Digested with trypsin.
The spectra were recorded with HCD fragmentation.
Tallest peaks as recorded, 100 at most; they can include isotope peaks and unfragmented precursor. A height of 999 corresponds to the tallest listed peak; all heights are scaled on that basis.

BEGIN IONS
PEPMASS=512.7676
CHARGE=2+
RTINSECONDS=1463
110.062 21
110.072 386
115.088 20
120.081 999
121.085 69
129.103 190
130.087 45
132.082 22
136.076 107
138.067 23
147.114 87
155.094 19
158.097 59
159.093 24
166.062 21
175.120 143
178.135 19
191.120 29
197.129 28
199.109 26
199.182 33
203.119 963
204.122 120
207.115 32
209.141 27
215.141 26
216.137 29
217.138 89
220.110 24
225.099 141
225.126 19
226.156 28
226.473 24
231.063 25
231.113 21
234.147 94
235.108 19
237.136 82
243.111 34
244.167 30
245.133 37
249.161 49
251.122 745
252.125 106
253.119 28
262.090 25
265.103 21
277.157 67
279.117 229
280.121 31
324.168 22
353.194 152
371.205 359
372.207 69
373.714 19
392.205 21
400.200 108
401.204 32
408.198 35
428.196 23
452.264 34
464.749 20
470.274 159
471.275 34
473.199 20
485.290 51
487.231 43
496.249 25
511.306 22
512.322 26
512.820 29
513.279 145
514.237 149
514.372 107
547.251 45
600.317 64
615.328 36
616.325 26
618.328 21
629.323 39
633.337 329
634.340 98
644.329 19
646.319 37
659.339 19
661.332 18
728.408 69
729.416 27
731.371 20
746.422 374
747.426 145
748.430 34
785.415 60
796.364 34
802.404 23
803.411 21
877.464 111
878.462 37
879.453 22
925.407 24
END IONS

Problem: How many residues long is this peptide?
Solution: 8 residues.

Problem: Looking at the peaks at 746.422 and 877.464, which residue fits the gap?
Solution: The interval measures 131.042 and matches methionine (M), residue mass 131.040.

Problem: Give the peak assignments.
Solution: immonium F at 120.081, a2 at 251.122, immonium H at 110.072, y6 at 746.422, y3 at 371.205, y5 at 633.337, b2 at 279.117, y1-H2O at 129.103, y4 at 470.274, y3-H2O at 353.194, y6 M+1 at 747.426, internal HS at 225.099, y7 at 877.464, internal YVH at 400.200, immonium Y at 136.076, a2 M+1 at 252.125, y5 M+1 at 634.340, y2 at 234.147, internal MI-CO at 217.138, y1 at 147.114, internal VH at 237.136, y3 M+1 at 372.207, y6-H2O at 728.408, immonium F M+1 at 121.085, internal IY at 277.157, internal IY-CO at 249.161, y1-NH3 at 130.087, internal YVHS at 487.231, y7 M+1 at 878.462, internal MI at 245.133, y5-H2O at 615.328, internal MIY at 408.198, y6 M+2 at 748.430, y4 M+1 at 471.275, y4-H2O at 452.264, internal YVH M+1 at 401.204, b2 M+1 at 280.121, y2-H2O at 216.137, internal VH-CO at 209.141, y6-H2O M+1 at 729.416, internal VHS at 324.168, b3 at 392.205, y6^2 at 373.714

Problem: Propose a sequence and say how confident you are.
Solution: FMIYVHSK [confident]